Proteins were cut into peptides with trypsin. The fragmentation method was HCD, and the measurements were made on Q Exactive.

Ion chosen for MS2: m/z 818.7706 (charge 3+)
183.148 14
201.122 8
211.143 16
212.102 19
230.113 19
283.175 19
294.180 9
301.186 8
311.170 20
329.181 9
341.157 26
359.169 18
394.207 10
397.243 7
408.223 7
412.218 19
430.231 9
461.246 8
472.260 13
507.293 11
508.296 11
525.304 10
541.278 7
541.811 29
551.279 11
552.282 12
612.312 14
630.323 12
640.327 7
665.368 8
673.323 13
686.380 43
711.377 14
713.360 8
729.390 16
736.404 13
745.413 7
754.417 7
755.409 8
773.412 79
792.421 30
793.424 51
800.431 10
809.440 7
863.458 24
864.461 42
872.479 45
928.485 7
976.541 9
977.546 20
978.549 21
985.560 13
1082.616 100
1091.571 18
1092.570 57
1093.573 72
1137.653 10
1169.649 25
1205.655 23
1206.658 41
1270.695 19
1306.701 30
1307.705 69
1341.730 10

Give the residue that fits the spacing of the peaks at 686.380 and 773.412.
gap=87.032; residue=serine (S); residue mass=87.032

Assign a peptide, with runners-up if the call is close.
ATWLSAVAQGQATSPLVSPLEATR, probability 99%

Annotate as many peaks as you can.
183.148 internal-PL-CO, 201.122 internal-LS, 211.143 internal-PL, 230.113 y4-NH3++, 341.157 b3-H2O, 359.169 b3, 397.243 internal-SPLV, 541.278 b5-H2O, 541.811 y10++, 612.312 b6-H2O, 630.323 b6, 686.380 y6, 711.377 b7-H2O, 729.390 b7, 773.412 y7, 800.431 b8, 863.458 y17++, 872.479 y8, 928.485 b9, 985.560 y9, 1082.616 y10, 1169.649 y11, 1270.695 y12, 1341.730 y13
Probable co-eluting peptide: AGTVTIDLAGAIQEFK, 2+, precursor 817.44. Ions: 294.180 y2, 329.181 b4, 430.231 b5, 551.279 y4, 792.421 y7, 976.541 y9, 1091.571 y10